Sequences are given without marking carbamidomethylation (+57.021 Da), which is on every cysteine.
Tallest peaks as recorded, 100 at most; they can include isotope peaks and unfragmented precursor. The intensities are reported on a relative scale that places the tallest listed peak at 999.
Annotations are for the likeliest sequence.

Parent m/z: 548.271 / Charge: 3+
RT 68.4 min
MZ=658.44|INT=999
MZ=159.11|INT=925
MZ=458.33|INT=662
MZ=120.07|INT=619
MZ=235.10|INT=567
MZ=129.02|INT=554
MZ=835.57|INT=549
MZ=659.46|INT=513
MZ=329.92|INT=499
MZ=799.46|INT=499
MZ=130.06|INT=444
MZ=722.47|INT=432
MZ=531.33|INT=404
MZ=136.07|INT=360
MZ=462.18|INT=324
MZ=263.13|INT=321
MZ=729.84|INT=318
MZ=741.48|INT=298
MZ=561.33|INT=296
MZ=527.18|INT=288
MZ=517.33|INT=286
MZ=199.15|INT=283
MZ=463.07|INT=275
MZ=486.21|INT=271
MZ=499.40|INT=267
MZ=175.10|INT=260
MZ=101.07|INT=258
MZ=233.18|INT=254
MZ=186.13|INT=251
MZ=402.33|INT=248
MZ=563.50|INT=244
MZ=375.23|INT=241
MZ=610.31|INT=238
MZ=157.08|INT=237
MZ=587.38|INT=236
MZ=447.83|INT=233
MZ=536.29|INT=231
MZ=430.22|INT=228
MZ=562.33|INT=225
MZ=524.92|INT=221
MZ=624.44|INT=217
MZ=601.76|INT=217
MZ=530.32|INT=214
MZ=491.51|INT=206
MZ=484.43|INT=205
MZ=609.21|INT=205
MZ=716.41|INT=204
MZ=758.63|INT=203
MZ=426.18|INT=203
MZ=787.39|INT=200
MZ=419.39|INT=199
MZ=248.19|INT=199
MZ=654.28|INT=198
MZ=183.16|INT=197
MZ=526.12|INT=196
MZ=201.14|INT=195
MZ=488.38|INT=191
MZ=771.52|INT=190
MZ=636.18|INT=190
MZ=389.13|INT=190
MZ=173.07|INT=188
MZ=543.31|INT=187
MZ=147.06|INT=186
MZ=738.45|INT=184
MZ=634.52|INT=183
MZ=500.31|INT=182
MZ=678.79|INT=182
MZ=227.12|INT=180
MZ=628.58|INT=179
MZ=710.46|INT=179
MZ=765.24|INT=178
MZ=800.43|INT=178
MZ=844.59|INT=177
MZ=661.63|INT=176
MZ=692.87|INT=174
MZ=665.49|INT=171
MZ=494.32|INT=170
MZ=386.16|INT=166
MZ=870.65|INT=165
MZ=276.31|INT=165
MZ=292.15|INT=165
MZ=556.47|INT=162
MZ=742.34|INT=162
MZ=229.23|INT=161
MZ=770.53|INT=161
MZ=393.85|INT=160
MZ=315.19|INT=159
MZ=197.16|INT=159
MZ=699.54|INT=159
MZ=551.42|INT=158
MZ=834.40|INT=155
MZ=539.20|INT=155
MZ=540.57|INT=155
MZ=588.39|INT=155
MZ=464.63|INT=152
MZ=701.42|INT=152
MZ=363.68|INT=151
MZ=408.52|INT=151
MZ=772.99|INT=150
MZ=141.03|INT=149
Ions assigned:
y1 +R: 175.10
y3 +SL: 375.23
y4 +W: 561.33
y5 +P: 658.44
y5 2+: 329.92
y6 +W: 844.59
y12 2+: 722.47
b4: 402.33
b5 +D: 517.33
b8 +PAN: 799.46
W immonium: 159.11
y5 isotope: 659.46
b8 isotope: 800.43
What it could be: {"KASDDPANWPWSLR": "99%"}
Explained intensity: 22%
Protein match: Arginyl-tRNA synthetase (TGME49_270690, S8GIW4)
Residues whose order the peaks leave open: K1-A2, S3-D4, P6-N8, S12-L13

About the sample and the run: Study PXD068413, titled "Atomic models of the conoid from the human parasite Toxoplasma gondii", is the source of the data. Sample from Toxoplasma gondii. Cryo-EM structures of the Toxoplasma gondii conoid complexes were determined and conoid proteins identified. Proteomics of isolated conoid preparations (gel-separated, pooled sections) supported protein identification; a single run is deposited. Proteins were cut into peptides with trypsin. MS used: Orbitrap Eclipse. Fragment tolerance: 0.5 m/z.